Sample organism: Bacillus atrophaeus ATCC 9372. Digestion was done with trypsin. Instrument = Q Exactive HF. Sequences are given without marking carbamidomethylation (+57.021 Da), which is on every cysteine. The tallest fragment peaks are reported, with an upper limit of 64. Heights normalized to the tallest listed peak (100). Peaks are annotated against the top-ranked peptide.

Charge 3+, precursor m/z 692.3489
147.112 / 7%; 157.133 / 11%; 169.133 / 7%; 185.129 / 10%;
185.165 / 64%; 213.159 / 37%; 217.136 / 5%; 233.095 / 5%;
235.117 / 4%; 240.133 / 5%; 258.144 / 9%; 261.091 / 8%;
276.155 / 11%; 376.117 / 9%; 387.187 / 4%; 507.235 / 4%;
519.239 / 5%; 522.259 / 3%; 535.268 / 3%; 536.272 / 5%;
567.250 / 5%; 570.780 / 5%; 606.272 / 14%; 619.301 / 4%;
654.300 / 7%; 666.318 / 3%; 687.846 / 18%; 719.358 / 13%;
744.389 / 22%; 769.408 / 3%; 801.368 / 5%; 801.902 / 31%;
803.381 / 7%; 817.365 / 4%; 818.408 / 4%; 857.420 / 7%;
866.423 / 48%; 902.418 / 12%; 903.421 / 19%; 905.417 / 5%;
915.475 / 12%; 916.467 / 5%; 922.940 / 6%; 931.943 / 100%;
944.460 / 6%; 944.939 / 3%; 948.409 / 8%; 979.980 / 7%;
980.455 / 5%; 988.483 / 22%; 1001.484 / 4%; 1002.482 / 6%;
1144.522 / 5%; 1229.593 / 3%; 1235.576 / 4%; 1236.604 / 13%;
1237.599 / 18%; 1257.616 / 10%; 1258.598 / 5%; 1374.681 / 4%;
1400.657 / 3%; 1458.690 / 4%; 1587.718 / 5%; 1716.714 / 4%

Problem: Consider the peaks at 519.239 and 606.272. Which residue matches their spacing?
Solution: Spacing 87.033 -> serine (S), residue mass 87.032.

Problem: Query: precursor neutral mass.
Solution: The value is 2074.025 Da, the product of (m/z − 1.00728) and 3.

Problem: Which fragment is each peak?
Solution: y1 (147.112), a2 (185.165), b2 (213.159), internal ME-CO (233.095), y2-H2O (258.144), internal ME (261.091), y2 (276.155), internal MED (376.117), y3-H2O (387.187), y4 (519.239), y5 (606.272), y12 2+ (687.846), y6 (719.358), y13 2+ (744.389), y14 2+ (801.902), y15 2+ (866.423), y8 (915.475), y16-H2O 2+ (922.940), y16 2+ (931.943), y17 2+ (988.483), b11 (1257.616), y12 (1374.681)

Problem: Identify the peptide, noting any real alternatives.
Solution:
1. VLMEDISSREPVLSNEEK | 0.99

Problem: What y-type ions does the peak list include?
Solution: y1, y2, y4, y5, y6, y8, y12, y13, y14, y15, y16 and y17.

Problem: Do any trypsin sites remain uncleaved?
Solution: 1 found, after R9.

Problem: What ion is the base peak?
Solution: The annotation at m/z 931.943 is y16 2+, which stands for the last 16 residues (MEDISSREPVLSNEEK), charge 2+.

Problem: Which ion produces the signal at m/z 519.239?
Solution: The identity of the m/z 519.239 peak is y4: the last 4 residues (NEEK), charge 1+.